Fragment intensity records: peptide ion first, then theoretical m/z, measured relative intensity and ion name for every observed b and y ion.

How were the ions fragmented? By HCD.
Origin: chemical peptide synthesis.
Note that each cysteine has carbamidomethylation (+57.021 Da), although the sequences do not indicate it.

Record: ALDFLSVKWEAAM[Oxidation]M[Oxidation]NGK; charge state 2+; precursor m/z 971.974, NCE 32
147.113 / 15 y1
185.128 / 22 b2
204.134 / 15 y2
300.155 / 100 b3
318.177 / 18 y3
447.224 / 53 b4
465.213 / 15 y4
560.308 / 22 b5
599.273 / 5 y10 2+
612.248 / 12 y5
647.340 / 17 b6
683.285 / 10 y6
692.323 / 10 y12 2+
746.408 / 5 b7
748.865 / 7 y13 2+
754.322 / 18 y7
822.400 / 10 y14 2+
879.913 / 10 y15 2+
883.365 / 13 y8
1069.444 / 38 y9
1189.625 / 13 b10
1197.539 / 33 y10
1260.662 / 8 b11
1296.608 / 10 y11
1331.699 / 3 b12
1383.640 / 22 y12
1496.724 / 5 y13
1643.792 / 3 y14

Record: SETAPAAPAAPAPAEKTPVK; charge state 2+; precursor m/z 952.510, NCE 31
147.113 / 2 y1
217.082 / 14 b2
318.130 / 18 b3
343.234 / 12 y3
389.167 / 10 b4
444.282 / 6 y4
486.219 / 3 b5
519.303 / 4 y10 2+
554.822 / 3 y11 2+
557.257 / 12 b6
572.377 / 6 y5
590.340 / 1 y12 2+
628.294 / 16 b7
638.867 / 22 y13 2+
674.385 / 11 y14 2+
701.419 / 3 y6
709.904 / 1 y15 2+
758.430 / 27 y16 2+
772.456 / 1 y7
793.949 / 3 y17 2+
796.384 / 2 b9
844.473 / 1 y18 2+
867.421 / 3 b10
869.509 / 20 y8
940.546 / 3 y9
1037.599 / 60 y10
1108.636 / 13 y11
1179.673 / 6 y12
1276.726 / 100 y13
1347.763 / 9 y14
1418.800 / 4 y15
1515.853 / 21 y16

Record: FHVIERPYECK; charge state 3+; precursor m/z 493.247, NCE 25
147.113 / 2 y1
285.135 / 46 b2
307.143 / 10 y2
384.203 / 9 b3
391.719 / 3 b6 2+
426.705 / 2 y6 2+
491.227 / 4 y7 2+
547.769 / 30 y8 2+
586.298 / 7 b9 2+
597.303 / 100 y9 2+
665.832 / 7 y10 2+
696.302 / 2 y5

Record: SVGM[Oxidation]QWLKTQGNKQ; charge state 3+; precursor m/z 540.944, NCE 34
147.076 / 100 y1
187.108 / 99 b2
195.111 / 5 y3 2+
244.129 / 31 b3
275.171 / 45 y2
338.175 / 3 y6 2+
389.214 / 9 y3
391.165 / 5 b4
402.222 / 22 y7 2+
446.236 / 38 y4
458.764 / 15 y8 2+
551.804 / 23 y9 2+
574.294 / 11 y5
615.833 / 21 y10 2+
675.342 / 42 y6
689.351 / 9 y11 2+
705.302 / 2 b6
717.862 / 78 y12 2+
767.396 / 5 y13 2+
803.437 / 38 y7
818.387 / 1 b7
916.521 / 32 y8
1047.529 / 1 b9
1102.600 / 22 y9
1230.659 / 5 y10

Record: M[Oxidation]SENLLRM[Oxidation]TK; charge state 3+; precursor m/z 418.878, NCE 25
147.113 / 11 y1
235.075 / 6 b2
248.160 / 1 y2
276.152 / 13 y4 2+
332.694 / 20 y5 2+
389.236 / 28 y6 2+
395.196 / 3 y3
446.258 / 69 y7 2+
510.779 / 59 y8 2+
551.297 / 7 y4
554.295 / 100 y9 2+
664.381 / 4 y5

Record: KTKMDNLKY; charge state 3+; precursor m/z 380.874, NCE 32
182.081 / 100 y1
230.150 / 47 b2
310.176 / 82 y2
423.260 / 12 y3
456.236 / 12 y7 2+
489.285 / 18 b4
506.760 / 12 y8 2+
537.303 / 12 y4
604.312 / 12 b5
652.330 / 12 y5
718.355 / 6 b6
783.371 / 35 y6
831.439 / 12 b7